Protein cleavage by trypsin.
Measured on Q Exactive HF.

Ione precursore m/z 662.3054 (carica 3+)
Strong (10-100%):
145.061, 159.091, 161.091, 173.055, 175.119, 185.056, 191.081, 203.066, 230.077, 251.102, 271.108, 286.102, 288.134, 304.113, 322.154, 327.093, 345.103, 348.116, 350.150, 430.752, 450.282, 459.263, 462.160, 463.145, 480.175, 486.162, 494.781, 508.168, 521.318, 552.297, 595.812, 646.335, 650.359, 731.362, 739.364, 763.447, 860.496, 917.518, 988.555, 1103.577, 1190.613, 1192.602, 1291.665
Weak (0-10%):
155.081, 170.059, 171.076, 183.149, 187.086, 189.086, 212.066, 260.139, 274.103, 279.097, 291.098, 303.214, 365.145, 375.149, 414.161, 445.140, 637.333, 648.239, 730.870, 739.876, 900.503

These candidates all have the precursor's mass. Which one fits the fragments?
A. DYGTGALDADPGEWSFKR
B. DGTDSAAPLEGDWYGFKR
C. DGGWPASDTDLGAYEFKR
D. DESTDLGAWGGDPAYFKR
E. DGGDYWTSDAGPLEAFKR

E, DGGDYWTSDAGPLEAFKR.

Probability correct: 99%
Identified fragments:
917.518: y(8)
860.496: y(7)
345.103: b(4)
159.091: Imm-W
230.077: b(3)
521.318: y(4)
173.055: b(2)
650.359: y(5)
988.555: y(9)
1190.613: y(11)
1291.665: y(12)
175.119: y(1)
646.335: y(12)++
430.752: y(7)++
1103.577: y(10)
459.263: y(8)++
304.113: internal-TSD
595.812: y(11)++
145.061: a(2)
494.781: y(9)++
322.154: internal-YW-CO
251.102: internal-DY-CO
450.282: y(3)
763.447: y(6)
286.102: internal-TSD-H2O
480.175: a(5)
508.168: b(5)
552.297: y(10)++
327.093: b(4)-H2O
350.150: internal-YW
185.056: internal-SD-H2O
203.066: internal-SD
161.091: internal-TS-CO
288.134: internal-WT
303.214: y(2)
189.086: internal-TS
274.103: internal-SDA
375.149: internal-TSDA
637.333: y(12)-H2O++
279.097: internal-DY
260.139: internal-WT-CO
155.081: internal-GP
171.076: internal-TS-H2O
212.066: b(3)-H2O